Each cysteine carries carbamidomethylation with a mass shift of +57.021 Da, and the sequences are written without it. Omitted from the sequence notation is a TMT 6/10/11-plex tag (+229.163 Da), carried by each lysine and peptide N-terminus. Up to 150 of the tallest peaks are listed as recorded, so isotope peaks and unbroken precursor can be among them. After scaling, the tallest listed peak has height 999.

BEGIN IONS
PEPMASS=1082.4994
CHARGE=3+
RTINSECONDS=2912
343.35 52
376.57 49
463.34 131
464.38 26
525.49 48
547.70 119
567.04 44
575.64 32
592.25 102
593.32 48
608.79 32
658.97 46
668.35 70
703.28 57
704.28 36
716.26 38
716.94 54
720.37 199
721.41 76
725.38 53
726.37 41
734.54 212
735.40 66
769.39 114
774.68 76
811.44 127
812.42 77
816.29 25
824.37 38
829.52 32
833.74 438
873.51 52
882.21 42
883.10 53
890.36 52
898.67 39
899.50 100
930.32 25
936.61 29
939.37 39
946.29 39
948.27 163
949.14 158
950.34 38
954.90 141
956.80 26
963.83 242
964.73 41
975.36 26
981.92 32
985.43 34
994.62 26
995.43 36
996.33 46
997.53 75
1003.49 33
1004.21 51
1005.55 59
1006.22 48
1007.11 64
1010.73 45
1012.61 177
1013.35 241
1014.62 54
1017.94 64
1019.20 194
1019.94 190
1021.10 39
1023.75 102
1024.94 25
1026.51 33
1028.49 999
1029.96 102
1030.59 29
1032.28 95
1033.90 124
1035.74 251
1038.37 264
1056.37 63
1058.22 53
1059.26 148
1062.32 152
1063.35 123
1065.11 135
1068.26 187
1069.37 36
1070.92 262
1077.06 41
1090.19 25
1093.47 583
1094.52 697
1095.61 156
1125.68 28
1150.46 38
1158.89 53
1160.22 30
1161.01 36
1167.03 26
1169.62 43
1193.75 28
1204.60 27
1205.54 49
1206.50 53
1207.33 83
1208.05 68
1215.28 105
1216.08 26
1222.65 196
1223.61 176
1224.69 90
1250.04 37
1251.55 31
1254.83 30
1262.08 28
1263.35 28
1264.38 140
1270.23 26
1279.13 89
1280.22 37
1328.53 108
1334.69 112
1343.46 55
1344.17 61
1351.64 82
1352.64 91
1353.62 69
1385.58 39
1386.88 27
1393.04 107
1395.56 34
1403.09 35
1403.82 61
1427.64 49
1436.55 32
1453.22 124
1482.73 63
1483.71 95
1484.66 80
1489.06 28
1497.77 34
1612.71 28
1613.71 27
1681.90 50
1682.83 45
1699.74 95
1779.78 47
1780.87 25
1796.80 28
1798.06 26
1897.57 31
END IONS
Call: LPQQDHTT[Phospho]TTDSEMEEPYLQESK 0.35; or LPQQDHTTTT[Phospho]DSEMEEPYLQESK 0.20; or LPQQDHT[Phospho]TTTDSEMEEPYLQESK 0.20; or LPQQDHTTT[Phospho]TDSEMEEPYLQESK 0.15
Interpreted peaks (top candidate):
343.35	b1
463.34	y2
464.38	y2 iso1
592.25	y3
593.32	y3 iso1
720.37	y4
721.41	y4 iso1
725.38	b11-H3PO4 2+
811.44	b5
812.42	b5 iso1
833.74	b13-H3PO4 2+ or y5
948.27	b14 2+ or b6
963.83	b15-H3PO4 2+
1012.61	b15 2+
1068.26	b16-H2O 2+ or b16-NH3 2+
1093.47	y7
1204.60	y8-H2O
1207.33	b18 2+
1222.65	y8
1223.61	y8 iso1
1334.69	b10-H3PO4 or y9-NH3
1351.64	y9
1386.88	b22-H3PO4 2+
1482.73	y10

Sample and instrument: Material from Homo sapiens was analysed. Experimental condition: strain: HEK293T; material: cells; extract: phosphopeptide enrichment (Fe-NTA); fraction: 6. Protease for the digest: trypsin. Instrument and fragmentation method: Orbitrap Fusion Lumos, CID. MS2 resolution: low (0.5 m/z tolerance).